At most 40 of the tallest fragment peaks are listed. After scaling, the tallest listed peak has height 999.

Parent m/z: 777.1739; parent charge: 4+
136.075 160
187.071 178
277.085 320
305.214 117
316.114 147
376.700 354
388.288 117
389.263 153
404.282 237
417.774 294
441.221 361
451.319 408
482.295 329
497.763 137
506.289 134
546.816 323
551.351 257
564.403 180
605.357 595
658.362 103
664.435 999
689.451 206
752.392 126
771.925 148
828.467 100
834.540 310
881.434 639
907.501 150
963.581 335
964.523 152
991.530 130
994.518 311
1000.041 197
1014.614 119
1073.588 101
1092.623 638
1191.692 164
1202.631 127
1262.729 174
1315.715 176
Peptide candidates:
1) [TMTpro]-NSVM[Oxidation]ELIANGTLNILEEENHIK[TMTpro] - 99%
Chemical formula: C122[13C]14H227N31[15N]4O44S
Calculated mass: 3104.6673 Da
Share of listed intensity explained: 38%
Cleavages seen: 15 of 21
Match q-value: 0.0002
Taxon: Homo sapiens
Neutral mass: 3104.666 Da
Residues whose order the peaks leave open: N1-S2, G10-T11, N13-I14, E17-H20
What each peak is: intact tag at 305.214, y1+ at 451.319, b2+ at 506.289, y2+ at 564.403, b3+ at 605.357, y8++ at 658.362, b4+ at 752.392, y10++ at 771.925, y11++ at 828.467, b5+ at 881.434, y13++ at 907.501, y14++ at 964.523, y15-NH3++ at 991.530, b6+ at 994.518, y15++ at 1000.041, y6+ at 1073.588, y7+ at 1202.631, y8+ at 1315.715

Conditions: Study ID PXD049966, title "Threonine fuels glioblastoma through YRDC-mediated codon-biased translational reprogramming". The biological source of the sample is Homo sapiens. The sample: strain: GSC456; material: glioblastoma stem cells; health: glioblastoma; fraction: 04. Proteolytic enzyme: trypsin. Instrument: Orbitrap Fusion Lumos; fragmentation: HCD.